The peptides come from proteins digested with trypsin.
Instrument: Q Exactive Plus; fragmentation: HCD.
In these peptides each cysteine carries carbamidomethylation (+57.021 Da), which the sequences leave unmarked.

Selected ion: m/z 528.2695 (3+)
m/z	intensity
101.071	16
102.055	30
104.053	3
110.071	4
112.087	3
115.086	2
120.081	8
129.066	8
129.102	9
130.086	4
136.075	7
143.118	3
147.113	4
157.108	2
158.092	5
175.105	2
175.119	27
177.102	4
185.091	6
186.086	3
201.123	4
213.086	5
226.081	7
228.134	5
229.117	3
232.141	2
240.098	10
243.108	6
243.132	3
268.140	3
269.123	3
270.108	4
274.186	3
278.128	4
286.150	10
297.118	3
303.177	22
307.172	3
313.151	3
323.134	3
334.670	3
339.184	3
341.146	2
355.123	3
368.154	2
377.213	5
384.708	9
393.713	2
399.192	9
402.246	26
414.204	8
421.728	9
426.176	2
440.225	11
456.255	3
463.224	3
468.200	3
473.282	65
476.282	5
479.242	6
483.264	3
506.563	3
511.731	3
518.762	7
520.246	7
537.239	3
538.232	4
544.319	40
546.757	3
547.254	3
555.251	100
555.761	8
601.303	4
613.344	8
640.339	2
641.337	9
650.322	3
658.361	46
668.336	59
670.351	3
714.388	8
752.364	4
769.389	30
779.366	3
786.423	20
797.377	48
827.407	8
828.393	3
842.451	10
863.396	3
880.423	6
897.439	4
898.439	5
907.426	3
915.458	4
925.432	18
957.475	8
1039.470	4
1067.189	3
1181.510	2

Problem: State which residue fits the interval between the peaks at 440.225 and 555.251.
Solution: The separation is 115.026, consistent with aspartate (D) at residue mass 115.027.

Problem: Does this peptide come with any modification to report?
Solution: The answer is no.

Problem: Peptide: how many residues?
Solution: Number of residues: 14.

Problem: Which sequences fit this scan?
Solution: {"RGPEDLEQNAAVQR": "99%"}

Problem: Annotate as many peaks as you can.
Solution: 175.119 y1; 303.177 y2; 402.246 y3; 473.282 y4; 544.319 y5; 658.361 y6; 786.423 y7; 393.713 y7^2+; 915.458 y8; 440.225 b4; 555.251 b5; 278.128 b5^2+; 668.336 b6; 334.670 b6^2+; 797.377 b7; 399.192 b7^2+; 925.432 b8; 463.224 b8^2+; 1039.470 b9; 520.246 b9^2+; 555.761 b10^2+; 157.108 y1-H2O; 158.092 y1-NH3; 286.150 y2-NH3; 456.255 y4-NH3; 641.337 y6-NH3; 769.389 y7-NH3; 898.439 y8-NH3; 537.239 b5-H2O; 269.123 b5-H2O^2+; 650.322 b6-H2O; 779.366 b7-H2O; 907.426 b8-H2O; 511.731 b9-NH3^2+; 546.757 b10-H2O^2+; 640.339 a6; 897.439 a8; 186.086 int(NA); 201.123 int(DL-CO); 228.134 int(VQ); 229.117 int(DL); 243.108 int(QN); 243.132 int(LE); 101.071 Imm-Q; 102.055 Imm-E; 112.087 Imm-R-NH3; 547.254 b10-H2O^2+ isotope

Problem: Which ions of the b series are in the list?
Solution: b4, b5, b6, b7, b8, b9 and b10.

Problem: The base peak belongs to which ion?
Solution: The signal at m/z 555.251 corresponds to b5, namely the first 5 residues (RGPED), charge 1+.